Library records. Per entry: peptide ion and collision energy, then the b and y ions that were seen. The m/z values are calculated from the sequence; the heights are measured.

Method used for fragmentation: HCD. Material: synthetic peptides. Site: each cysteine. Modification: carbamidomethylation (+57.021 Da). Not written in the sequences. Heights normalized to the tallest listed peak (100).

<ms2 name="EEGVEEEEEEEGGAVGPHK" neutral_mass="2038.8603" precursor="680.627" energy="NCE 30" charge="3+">
<x>147.113 259.092 269.161 284.172 316.114 361.701 381.224 415.182 438.246 537.314 544.225 555.265 608.352 619.786 665.373 673.268 684.307 722.394 802.310 851.437 891.395 980.480 1109.522 1238.565 1367.607</x>
<i>22 100 7 8 32 7 17 13 73 17 8 16 13 27 28 15 50 75 9 55 25 49 25 11 11</i>
<assignment>"y1" "b2" "y5^2" "y2" "b3" "y8^2" "y3" "b4" "y4" "y5" "b5" "y11^2" "y6" "y12^2" "y7" "b6" "y13^2" "y8" "b7" "y9" "y17^2" "y10" "y11" "y12" "y13"</assignment>
</ms2>

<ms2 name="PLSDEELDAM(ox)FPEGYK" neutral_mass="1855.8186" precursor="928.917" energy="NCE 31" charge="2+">
<x>147.113 211.144 298.176 310.176 367.198 413.203 496.240 542.246 593.293 671.288 740.361 784.372 887.397 899.399 958.434 970.436 1073.461 1117.472 1186.545 1264.540 1315.588 1444.630 1559.657 1646.689 1759.773</x>
<i>9 46 22 7 25 33 10 16 100 24 32 11 13 15 29 6 34 5 22 4 12 7 4 13 2</i>
<assignment>"y1" "b2" "b3" "y2" "y3" "b4" "y4" "b5" "y5" "b6" "y6" "b7" "y7" "b8" "y8" "b9" "y9" "b10" "y10" "b11" "y11" "y12" "y13" "y14" "y15"</assignment>
</ms2>

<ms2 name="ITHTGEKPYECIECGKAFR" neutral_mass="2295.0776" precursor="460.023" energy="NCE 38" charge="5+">
<x>175.119 215.139 261.163 289.674 322.187 352.198 369.689 384.206 393.224 434.211 490.753 521.319 553.266 570.768 578.341 635.289 635.294 639.310 716.821 738.372 765.347 867.414 980.498 1140.529 1269.571</x>
<i>65 18 6 10 25 6 32 8 100 13 14 22 8 15 75 18 18 5 11 83 26 73 18 17 9</i>
<assignment>"y1" "b2" "y4^2" "y5^2" "y2" "b3" "y6^2" "b7^2" "y3" "y7^2" "y8^2" "y4" "y13^3" "y9^2" "y5" "y10^2" "b16^3" "b6" "y11^2" "y6" "y12^2" "y7" "y8" "y9" "y10"</assignment>
</ms2>

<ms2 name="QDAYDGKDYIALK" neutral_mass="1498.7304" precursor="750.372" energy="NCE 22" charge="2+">
<x>147.113 244.093 260.197 315.130 331.234 593.311 607.381 620.778 628.830 686.343 907.525 1022.552 1185.615 1256.652 1353.632</x>
<i>14 13 13 32 24 12 28 12 100 34 27 45 14 9 8</i>
<assignment>"y1" "b2" "y2" "b3" "y3" "y10^2" "y5" "b11^2" "y11^2" "y12^2" "y8" "y9" "y10" "y11" "b12"</assignment>
</ms2>

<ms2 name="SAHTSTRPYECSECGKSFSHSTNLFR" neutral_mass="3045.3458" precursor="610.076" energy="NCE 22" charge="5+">
<x>159.076 175.119 296.135 322.187 369.201 371.186 397.183 435.271 514.249 549.314 586.274 598.296 639.617 650.362 689.296 690.855 737.394 753.818 769.337 770.660</x>
<i>11 10 49 9 11 11 15 8 38 22 9 47 10 36 100 14 33 20 9 13</i>
<assignment>"b2" "y1" "b3" "y2" "y6^2" "b7^2" "b4" "y3" "y13^3" "y4" "y15^3" "y10^2" "y16^3" "y5" "b12^2" "y12^2" "y6" "b13^2" "y19^3" "b20^3"</assignment>
</ms2>

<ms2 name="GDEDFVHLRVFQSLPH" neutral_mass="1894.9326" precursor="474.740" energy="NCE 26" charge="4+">
<x>156.077 173.056 253.130 302.098 411.900 444.923 453.246 492.275 493.945 532.288 548.817 575.302 613.644 617.346 666.880 728.373 740.415 797.928</x>
<i>42 34 40 3 13 12 5 5 25 100 18 85 9 27 14 29 7 6</i>
<assignment>"y1" "b2" "y2" "b3" "y10^3" "y11^3" "y4" "y8^2" "y12^3" "y13^3" "y9^2" "y14^3" "y15^3" "y10^2" "y11^2" "y6" "y12^2" "y13^2"</assignment>
</ms2>

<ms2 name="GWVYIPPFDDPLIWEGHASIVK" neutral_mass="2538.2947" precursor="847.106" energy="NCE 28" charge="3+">
<x>147.113 246.181 343.176 446.297 506.240 513.772 517.334 570.314 654.393 675.382 711.415 716.377 732.896 790.409 840.457 912.470 1017.538 1026.537 1139.621 1190.552 1349.758 1400.688 1579.812</x>
<i>6 5 3 3 4 3 2 4 4 13 13 36 4 5 12 100 3 26 8 5 11 4 4</i>
<assignment>"y1" "y2" "b3" "y4" "b4" "y9^2" "y5" "y10^2" "y6" "y12^2" "y7" "b6" "y13^2" "y14^2" "y8" "y16^2" "y18^2" "y9" "y10" "b10" "y12" "b12" "y14"</assignment>
</ms2>

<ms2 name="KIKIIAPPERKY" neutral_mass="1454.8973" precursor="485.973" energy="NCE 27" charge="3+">
<x>182.081 233.642 242.186 298.728 310.176 334.247 346.690 370.281 382.773 395.216 430.735 466.277 483.365 487.277 543.819 595.320 596.449 607.866 637.919 664.408 667.487 692.373 789.425 860.462 973.547 1086.631</x>
<i>9 2 4 1 2 4 6 2 13 100 8 2 4 2 3 5 4 14 1 8 32 71 52 8 3 1</i>
<assignment>"y1" "y3^2" "b2" "b5^2" "y2" "b6^2" "y5^2" "b3" "b7^2" "y6^2" "y7^2" "y3" "b4" "y8^2" "y9^2" "y4" "b5" "y10^2" "b11^2" "y11^2" "b6" "y5" "y6" "y7" "y8" "y9"</assignment>
</ms2>